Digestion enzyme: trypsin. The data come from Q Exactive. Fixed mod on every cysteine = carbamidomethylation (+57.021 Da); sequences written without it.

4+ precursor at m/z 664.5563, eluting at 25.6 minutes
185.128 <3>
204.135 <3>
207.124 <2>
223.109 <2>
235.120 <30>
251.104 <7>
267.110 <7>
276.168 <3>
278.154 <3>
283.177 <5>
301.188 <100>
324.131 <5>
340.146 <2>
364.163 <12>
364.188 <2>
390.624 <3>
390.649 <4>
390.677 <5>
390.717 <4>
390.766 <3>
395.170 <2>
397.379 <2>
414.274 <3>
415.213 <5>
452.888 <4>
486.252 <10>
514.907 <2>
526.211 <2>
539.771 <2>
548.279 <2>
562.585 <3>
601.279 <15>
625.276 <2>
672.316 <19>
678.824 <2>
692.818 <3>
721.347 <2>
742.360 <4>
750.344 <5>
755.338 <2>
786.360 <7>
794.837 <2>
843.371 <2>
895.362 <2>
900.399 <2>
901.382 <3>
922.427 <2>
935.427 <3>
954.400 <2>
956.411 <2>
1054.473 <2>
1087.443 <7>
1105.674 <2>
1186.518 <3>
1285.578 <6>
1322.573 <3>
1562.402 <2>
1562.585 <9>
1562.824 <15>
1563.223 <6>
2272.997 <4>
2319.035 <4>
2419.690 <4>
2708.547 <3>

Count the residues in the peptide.
It has 24 residues.

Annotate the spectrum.
y2 (278.154), y3 (415.213), y4 (486.252), y5 (601.279), y6 (672.316), y7 (786.360), y8 (901.382), y10 (1087.443), y11 (1186.518), y17^2+ (956.411), y19^2+ (1054.473), b2 (185.128), b5 (548.279), b17^2+ (935.427), y4-NH3^2+ (235.120), DAH internal (324.131), AHM internal (340.146), PHE internal (364.163), ADAH internal (395.170)

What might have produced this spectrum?
1. LAPHEPVSSYHHNVGEDNADAHMK (near certain)

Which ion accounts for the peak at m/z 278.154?
m/z 278.154, ion y2, the last 2 residues (MK), charge 1+.

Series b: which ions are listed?
b2, b5 and b17.